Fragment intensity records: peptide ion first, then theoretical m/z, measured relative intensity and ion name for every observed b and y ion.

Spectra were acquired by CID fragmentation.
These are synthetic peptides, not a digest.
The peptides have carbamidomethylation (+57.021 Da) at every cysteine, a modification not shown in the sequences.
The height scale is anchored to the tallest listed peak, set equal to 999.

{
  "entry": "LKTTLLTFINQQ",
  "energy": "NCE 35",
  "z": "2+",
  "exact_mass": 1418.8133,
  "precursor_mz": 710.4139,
  "peakList": {"242.186": [39, "b(2)"], "275.135": [66, "y(2)"], "343.234": [17, "b(3)"], "386.252": [2, "b(7)^2"], "389.178": [248, "y(3)"], "444.282": [56, "b(4)"], "459.787": [3, "b(8)^2"], "502.262": [182, "y(4)"], "516.329": [3, "b(9)^2"], "557.366": [320, "b(5)"], "573.350": [20, "b(10)^2"], "637.379": [188, "b(11)^2"], "649.330": [511, "y(5)"], "670.450": [999, "b(6)"], "750.378": [736, "y(6)"], "771.497": [628, "b(7)"], "863.462": [345, "y(7)"], "918.566": [284, "b(8)"], "976.546": [82, "y(8)"], "1031.650": [619, "b(9)"], "1077.594": [39, "y(9)"], "1145.693": [235, "b(10)"], "1178.642": [85, "y(10)"], "1273.751": [312, "b(11)"], "1306.737": [3, "y(11)"]}
}

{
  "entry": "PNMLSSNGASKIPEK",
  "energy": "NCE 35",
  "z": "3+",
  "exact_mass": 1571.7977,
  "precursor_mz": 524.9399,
  "peakList": {"187.108": [7, "y(3)^2"], "212.103": [224, "b(2)"], "276.155": [28, "y(2)"], "343.143": [156, "b(3)"], "351.213": [41, "y(6)^2"], "373.208": [244, "y(3)"], "386.732": [38, "y(7)^2"], "415.243": [63, "y(8)^2"], "456.228": [98, "b(4)"], "472.264": [79, "y(9)^2"], "486.292": [128, "y(4)"], "515.780": [357, "y(10)^2"], "543.260": [53, "b(5)"], "544.264": [38, "b(11)^2"], "559.296": [620, "y(11)^2"], "600.806": [45, "b(12)^2"], "614.387": [52, "y(5)"], "615.838": [666, "y(12)^2"], "630.292": [34, "b(6)"], "649.332": [47, "b(13)^2"], "681.358": [999, "y(13)^2"], "701.419": [166, "y(6)"], "713.853": [77, "b(14)^2"], "738.380": [588, "y(14)^2"], "744.334": [36, "b(7)"], "772.456": [38, "y(7)"], "801.356": [36, "b(8)"], "829.478": [47, "y(8)"], "872.393": [9, "b(9)"], "943.521": [12, "y(9)"], "959.425": [10, "b(10)"], "1030.553": [9, "y(10)"], "1087.520": [11, "b(11)"], "1117.585": [8, "y(11)"], "1200.604": [14, "b(12)"], "1230.669": [2, "y(12)"], "1297.657": [1, "b(13)"]}
}

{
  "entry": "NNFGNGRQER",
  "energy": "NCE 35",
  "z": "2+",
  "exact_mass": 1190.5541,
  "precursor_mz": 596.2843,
  "peakList": {"175.119": [198, "y(1)"], "229.093": [205, "b(2)"], "304.162": [90, "y(2)"], "323.175": [47, "y(5)^2"], "376.162": [350, "b(3)"], "380.196": [41, "y(6)^2"], "408.707": [260, "y(7)^2"], "432.220": [307, "y(3)"], "433.183": [197, "b(4)"], "482.241": [508, "y(8)^2"], "509.228": [217, "b(9)^2"], "539.263": [615, "y(9)^2"], "547.226": [193, "b(5)"], "604.247": [53, "b(6)"], "645.343": [242, "y(5)"], "760.349": [212, "b(7)"], "816.407": [454, "y(7)"], "888.407": [101, "b(8)"], "963.476": [53, "y(8)"], "1017.450": [999, "b(9)"], "1077.518": [29, "y(9)"]}
}

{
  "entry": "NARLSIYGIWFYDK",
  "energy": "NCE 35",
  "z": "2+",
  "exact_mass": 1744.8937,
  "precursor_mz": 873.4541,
  "peakList": {"262.140": [73, "y(2)"], "342.188": [36, "b(3)"], "425.203": [260, "y(3)"], "438.240": [20, "b(8)^2"], "455.272": [16, "b(4)"], "494.782": [9, "b(9)^2"], "542.305": [54, "b(5)"], "546.263": [4, "y(8)^2"], "572.271": [388, "y(4)"], "587.822": [116, "b(10)^2"], "655.389": [166, "b(6)"], "661.356": [94, "b(11)^2"], "758.351": [656, "y(5)"], "780.914": [84, "y(12)^2"], "800.401": [45, "b(13)^2"], "816.433": [67, "y(13)^2"], "818.452": [255, "b(7)"], "875.473": [44, "b(8)"], "928.456": [221, "y(7)"], "988.557": [999, "b(9)"], "1091.520": [239, "y(8)"], "1174.637": [689, "b(10)"], "1204.604": [67, "y(9)"], "1291.636": [80, "y(10)"], "1321.705": [496, "b(11)"], "1404.720": [80, "y(11)"], "1484.769": [262, "b(12)"], "1560.821": [4, "y(12)"], "1599.795": [342, "b(13)"]}
}

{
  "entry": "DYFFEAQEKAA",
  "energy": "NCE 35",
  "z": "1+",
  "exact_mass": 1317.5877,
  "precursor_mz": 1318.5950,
  "peakList": {"418.230": [7, "y(4)"], "426.166": [31, "b(3)"], "546.288": [34, "y(5)"], "573.234": [32, "b(4)"], "617.325": [68, "y(6)"], "702.277": [85, "b(5)"], "746.368": [29, "y(7)"], "773.314": [149, "b(6)"], "893.436": [45, "y(8)"], "901.373": [109, "b(7)"], "1030.415": [422, "b(8)"], "1040.505": [53, "y(9)"], "1158.510": [59, "b(9)"], "1203.568": [187, "y(10)"], "1229.547": [999, "b(10)"]}
}

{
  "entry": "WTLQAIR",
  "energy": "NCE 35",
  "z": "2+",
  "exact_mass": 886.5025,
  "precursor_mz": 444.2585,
  "peakList": {"175.119": [216, "y(1)"], "244.153": [14, "y(4)^2"], "288.134": [479, "b(2)"], "288.203": [479, "y(2)"], "300.695": [38, "y(5)^2"], "351.219": [3, "y(6)^2"], "359.240": [277, "y(3)"], "401.218": [26, "b(3)"], "487.299": [291, "y(4)"], "529.277": [51, "b(4)"], "600.314": [999, "b(5)"], "600.383": [999, "y(5)"], "701.430": [183, "y(6)"], "713.398": [47, "b(6)"]}
}

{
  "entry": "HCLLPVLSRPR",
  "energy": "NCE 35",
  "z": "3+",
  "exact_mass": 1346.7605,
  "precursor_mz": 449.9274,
  "peakList": {"175.119": [15, "y(1)"], "206.094": [1, "b(3)^2"], "258.156": [6, "y(4)^2"], "262.636": [11, "b(4)^2"], "272.172": [38, "y(2)"], "298.097": [183, "b(2)"], "311.163": [21, "b(5)^2"], "314.698": [23, "y(5)^2"], "360.697": [5, "b(6)^2"], "364.232": [7, "y(6)^2"], "411.181": [32, "b(3)"], "412.759": [226, "y(7)^2"], "417.239": [6, "b(7)^2"], "428.273": [33, "y(3)"], "460.755": [10, "b(8)^2"], "469.301": [126, "y(8)^2"], "515.305": [40, "y(4)"], "524.265": [100, "b(4)"], "525.843": [580, "y(9)^2"], "587.332": [18, "b(10)^2"], "605.858": [999, "y(10)^2"], "621.318": [3, "b(5)"], "628.389": [38, "y(5)"], "720.386": [37, "b(6)"], "727.457": [9, "y(6)"], "824.510": [49, "y(7)"], "833.470": [3, "b(7)"], "920.502": [3, "b(8)"], "937.594": [5, "y(8)"], "1050.678": [1, "y(9)"]}
}

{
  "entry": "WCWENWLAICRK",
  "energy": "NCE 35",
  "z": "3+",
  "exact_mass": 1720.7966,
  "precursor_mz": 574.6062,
  "peakList": {"232.126": [3, "y(3)^2"], "288.668": [14, "y(4)^2"], "303.214": [7, "y(2)"], "324.187": [24, "y(5)^2"], "347.117": [99, "b(2)"], "380.729": [26, "y(6)^2"], "463.245": [31, "y(3)"], "473.768": [21, "y(7)^2"], "530.790": [83, "y(8)^2"], "533.197": [24, "b(3)"], "576.329": [3, "y(4)"], "595.311": [138, "y(9)^2"], "647.366": [86, "y(5)"], "662.239": [2, "b(4)"], "688.351": [999, "y(10)^2"], "760.450": [65, "y(6)"], "768.366": [272, "y(11)^2"], "776.282": [9, "b(5)"], "788.353": [75, "b(11)^2"], "946.529": [14, "y(7)"], "962.361": [17, "b(6)"], "1060.572": [2, "y(8)"], "1075.445": [1, "b(7)"], "1146.483": [1, "b(8)"], "1189.615": [1, "y(9)"], "1259.567": [1, "b(9)"]}
}

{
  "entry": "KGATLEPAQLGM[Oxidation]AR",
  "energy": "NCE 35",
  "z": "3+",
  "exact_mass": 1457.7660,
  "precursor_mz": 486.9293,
  "peakList": {"175.119": [8, "y(1)"], "186.124": [7, "b(2)"], "197.099": [6, "y(3)^2"], "225.610": [14, "y(4)^2"], "236.150": [1, "b(5)^2"], "246.156": [29, "y(2)"], "257.161": [3, "b(3)"], "282.152": [142, "y(5)^2"], "300.671": [9, "b(6)^2"], "346.181": [181, "y(6)^2"], "349.198": [108, "b(7)^2"], "358.208": [8, "b(4)"], "381.700": [5, "y(7)^2"], "384.716": [198, "b(8)^2"], "393.191": [129, "y(3)"], "430.226": [235, "y(8)^2"], "448.745": [844, "b(9)^2"], "450.213": [999, "y(4)"], "471.293": [97, "b(5)"], "494.748": [9, "y(9)^2"], "505.287": [492, "b(10)^2"], "533.798": [61, "b(11)^2"], "551.290": [5, "y(10)^2"], "563.297": [627, "y(5)"], "600.335": [310, "b(6)"], "607.316": [37, "b(12)^2"], "642.834": [25, "b(13)^2"], "665.843": [9, "y(13)^2"], "691.356": [165, "y(6)"], "697.388": [10, "b(7)"], "762.393": [5, "y(7)"], "768.425": [215, "b(8)"], "859.445": [6, "y(8)"], "896.484": [191, "b(9)"], "988.488": [1, "y(9)"], "1009.568": [3, "b(10)"], "1066.589": [1, "b(11)"]}
}